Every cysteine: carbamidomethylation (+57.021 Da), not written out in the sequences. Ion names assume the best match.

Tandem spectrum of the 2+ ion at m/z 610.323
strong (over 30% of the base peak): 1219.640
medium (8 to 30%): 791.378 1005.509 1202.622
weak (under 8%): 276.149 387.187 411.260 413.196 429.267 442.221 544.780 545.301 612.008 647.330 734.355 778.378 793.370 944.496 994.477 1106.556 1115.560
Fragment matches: [(647.330, "y5"), (734.355, "y6 +S"), (791.378, "y7 +G"), (1005.509, "y8 +K(hib)"), (1106.556, "y9 +T"), (429.267, "b3 +ITK(hib)"), (944.496, "b8"), (387.187, "y3-H2O"), (544.780, "y9-H2O²⁺"), (411.260, "b3-H2O"), (1219.640, "precursor")]
Peptide candidates:
* ITK(hib)GSLEEEK 90%
Mods: hydroxyisobutyrylation on K3 | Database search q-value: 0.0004 | Protein: Nuclear mitotic apparatus protein 1 (Numa1, E9Q7G0) | Position in protein: 707-716 | Stretches of unproven order: L6-E8, E9-K10

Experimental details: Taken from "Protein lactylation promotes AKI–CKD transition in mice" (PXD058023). Sample species: Mus musculus. The sample: material: kidney. enzyme=trypsin. Analysis was carried out on timsTOF Pro. Processing: isotope clusters collapsed and converted to charge 1; other peaks left as measured.